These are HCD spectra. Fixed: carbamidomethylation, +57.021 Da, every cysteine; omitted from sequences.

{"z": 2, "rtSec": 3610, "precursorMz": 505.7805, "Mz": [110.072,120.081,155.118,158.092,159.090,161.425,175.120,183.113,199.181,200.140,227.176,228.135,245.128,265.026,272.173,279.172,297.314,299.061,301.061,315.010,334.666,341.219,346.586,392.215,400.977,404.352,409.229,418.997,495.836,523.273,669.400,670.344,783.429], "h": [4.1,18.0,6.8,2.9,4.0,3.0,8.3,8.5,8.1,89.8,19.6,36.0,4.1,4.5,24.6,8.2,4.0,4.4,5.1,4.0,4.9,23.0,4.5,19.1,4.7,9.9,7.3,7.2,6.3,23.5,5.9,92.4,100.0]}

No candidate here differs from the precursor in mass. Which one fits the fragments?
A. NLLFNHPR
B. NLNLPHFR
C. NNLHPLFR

Answer: A

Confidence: 0.99
Peaks accounted for:
imm(H)	110.072
imm(F)	120.081
y1-NH3	158.092
y1	175.120
internal LL-CO	199.181
a2	200.140
internal LL	227.176
b2	228.135
y2	272.173
b3	341.219
y6^2	392.215
y3	409.229
y4	523.273
y5	670.344
y6	783.429